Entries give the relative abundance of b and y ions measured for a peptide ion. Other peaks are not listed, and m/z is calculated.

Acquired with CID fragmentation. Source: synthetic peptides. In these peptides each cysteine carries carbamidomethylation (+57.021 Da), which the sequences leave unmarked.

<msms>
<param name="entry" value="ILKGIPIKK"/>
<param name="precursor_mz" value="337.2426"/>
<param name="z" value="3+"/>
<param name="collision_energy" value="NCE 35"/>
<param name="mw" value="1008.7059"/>
<mz>138.108 147.113 178.139 227.175 243.176 263.192 275.208 299.718 311.718 328.229 355.270 368.260 388.292 392.276 412.292 432.307 448.818 485.345 525.376 598.429 622.429 655.450 735.513 783.545</mz>
<rel>1 9 1 17 100 8 6 8 7 20 2 2 12 95 7 1 69 49 35 1 1 9 1 1</rel>
<annotation>"y2^2" "y1" "b3^2" "b2" "y4^2" "b5^2" "y2" "y5^2" "b6^2" "y6^2" "b3" "b7^2" "y3" "y7^2" "b4" "b8^2" "y8^2" "y4" "b5" "y5" "b6" "y6" "b7" "y7"</annotation>
</msms>

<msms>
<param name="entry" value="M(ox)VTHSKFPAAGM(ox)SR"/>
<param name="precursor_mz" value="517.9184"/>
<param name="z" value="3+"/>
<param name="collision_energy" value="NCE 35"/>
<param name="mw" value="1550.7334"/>
<mz>175.119 233.608 243.112 247.111 262.151 269.126 286.628 348.159 350.676 353.171 409.186 424.210 426.705 466.208 472.737 485.218 490.753 508.255 534.269 537.245 543.774 572.250 572.284 602.798 608.282 645.802 653.322 689.318 700.345 702.856 705.335 847.413 852.403 944.466 980.498 1015.503 1067.530 1143.562</mz>
<rel>7 1 2 12 1 3 2 4 5 100 10 37 57 35 17 24 56 30 10 37 9 8 8 17 50 12 44 21 22 66 49 16 4 1 1 1 2 1</rel>
<annotation>"y1" "y4^2" "b4^2" "b2" "y2" "y5^2" "b5^2" "b3" "b6^2" "y7^2" "y3" "b7^2" "y8^2" "y4" "b8^2" "b4" "y9^2" "b9^2" "y10^2" "y5" "b10^2" "b5" "b11^2" "y11^2" "y6" "b12^2" "y12^2" "b13^2" "b6" "y13^2" "y7" "b7" "y8" "b8" "y9" "b9" "y10" "b11"</annotation>
</msms>

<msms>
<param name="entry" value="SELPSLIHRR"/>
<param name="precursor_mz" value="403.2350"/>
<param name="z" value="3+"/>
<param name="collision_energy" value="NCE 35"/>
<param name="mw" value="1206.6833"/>
<mz>166.114 175.119 217.082 234.643 291.185 330.166 331.220 347.727 391.243 427.219 439.770 468.279 496.312 514.251 517.293 560.833 581.363 627.335 740.419</mz>
<rel>1 1 19 1 1 7 3 1 3 1 67 1 100 1 1 3 1 1 1</rel>
<annotation>"y2^2" "y1" "b2" "y3^2" "y4^2" "b3" "y2" "y5^2" "y6^2" "b4" "y7^2" "y3" "y8^2" "b5" "b9^2" "y9^2" "y4" "b6" "b7"</annotation>
</msms>

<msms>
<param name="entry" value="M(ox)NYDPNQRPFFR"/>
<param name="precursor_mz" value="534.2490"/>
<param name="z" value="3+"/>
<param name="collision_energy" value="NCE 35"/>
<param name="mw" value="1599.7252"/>
<mz>175.119 235.132 262.086 283.658 322.187 361.708 425.149 425.738 469.256 482.759 518.219 531.286 540.176 566.309 588.799 637.229 640.280 670.331 713.814 722.410 727.352 751.272 850.468 879.330 964.511 1035.431</mz>
<rel>8 1 15 2 3 4 16 9 2 7 6 4 4 20 51 1 1 100 2 1 28 1 1 1 1 1</rel>
<annotation>"y1" "y3^2" "b2" "y4^2" "y2" "y5^2" "b3" "y6^2" "y3" "y7^2" "b8^2" "y8^2" "b4" "y4" "y9^2" "b5" "b10^2" "y10^2" "b11^2" "y5" "y11^2" "b6" "y6" "b7" "y7" "b8"</annotation>
</msms>

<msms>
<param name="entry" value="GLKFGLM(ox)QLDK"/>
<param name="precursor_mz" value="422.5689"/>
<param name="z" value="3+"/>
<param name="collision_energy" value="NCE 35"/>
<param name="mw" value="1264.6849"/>
<mz>147.113 171.113 188.116 252.145 252.152 262.140 299.208 308.694 325.663 375.224 382.205 382.212 410.715 446.241 446.276 484.250 502.784 503.282 503.298 548.297 560.297 604.839 616.382 650.318 763.402 763.417 820.423 891.476 967.492 1004.560</mz>
<rel>1 5 1 1 1 2 1 2 6 2 4 4 2 2 2 11 1 9 9 100 2 1 3 5 1 1 1 1 1 1</rel>
<annotation>"y1" "b2" "y3^2" "y4^2" "b5^2" "y2" "b3" "b6^2" "y5^2" "y3" "y6^2" "b7^2" "y7^2" "b8^2" "b4" "y8^2" "b9^2" "y4" "b5" "y9^2" "b10^2" "y10^2" "b6" "y5" "y6" "b7" "y7" "b8" "y8" "b9"</annotation>
</msms>

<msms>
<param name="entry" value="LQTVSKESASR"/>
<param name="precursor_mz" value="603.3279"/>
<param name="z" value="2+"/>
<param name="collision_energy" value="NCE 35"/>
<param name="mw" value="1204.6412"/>
<mz>175.119 242.150 262.151 275.135 329.200 333.188 339.182 343.198 382.698 420.220 432.233 437.237 442.266 472.756 482.757 516.272 529.298 546.786 549.263 657.393 677.358 764.390 786.436 863.458 873.468 944.505 964.506 1031.537</mz>
<rel>2 19 3 2 2 5 6 10 4 21 3 2 6 2 64 5 7 20 47 5 18 81 9 38 5 3 100 5</rel>
<annotation>"y1" "b2" "y2" "y5^2" "b6^2" "y3" "y6^2" "b3" "y7^2" "y4" "y8^2" "b8^2" "b4" "b9^2" "y9^2" "b10^2" "b5" "y10^2" "y5" "b6" "y6" "y7" "b7" "y8" "b8" "b9" "y9" "b10"</annotation>
</msms>